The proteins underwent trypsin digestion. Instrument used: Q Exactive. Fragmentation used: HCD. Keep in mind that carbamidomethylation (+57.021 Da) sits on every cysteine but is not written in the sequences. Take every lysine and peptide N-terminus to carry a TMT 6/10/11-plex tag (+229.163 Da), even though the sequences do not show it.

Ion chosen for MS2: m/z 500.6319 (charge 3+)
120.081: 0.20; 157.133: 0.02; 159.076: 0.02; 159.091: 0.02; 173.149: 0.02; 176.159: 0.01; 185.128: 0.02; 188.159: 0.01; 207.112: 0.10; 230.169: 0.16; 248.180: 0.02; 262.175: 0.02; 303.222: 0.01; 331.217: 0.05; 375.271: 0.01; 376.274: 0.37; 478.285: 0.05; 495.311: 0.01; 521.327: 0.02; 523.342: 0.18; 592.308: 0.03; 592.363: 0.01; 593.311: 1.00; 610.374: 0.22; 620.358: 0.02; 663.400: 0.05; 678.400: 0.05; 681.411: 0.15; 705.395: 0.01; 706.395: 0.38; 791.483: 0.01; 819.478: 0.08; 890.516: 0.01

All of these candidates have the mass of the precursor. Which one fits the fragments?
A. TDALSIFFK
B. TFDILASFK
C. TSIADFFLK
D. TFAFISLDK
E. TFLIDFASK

B, sequence TFDILASFK.

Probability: 99%
Fragment annotation: immonium F 120.08, int LA-CO 157.13, int AS 159.08, int LA 185.13, whole tag 230.17, y2++ 262.18, a1 303.22, b1 331.22, y1 376.27, b2 478.29, y2 523.34, y3-H2O 592.36, b3 593.31, y3 610.37, y4-H2O 663.40, a4 678.40, y4 681.41, b4 706.40, a5 791.48, b5 819.48, b6 890.52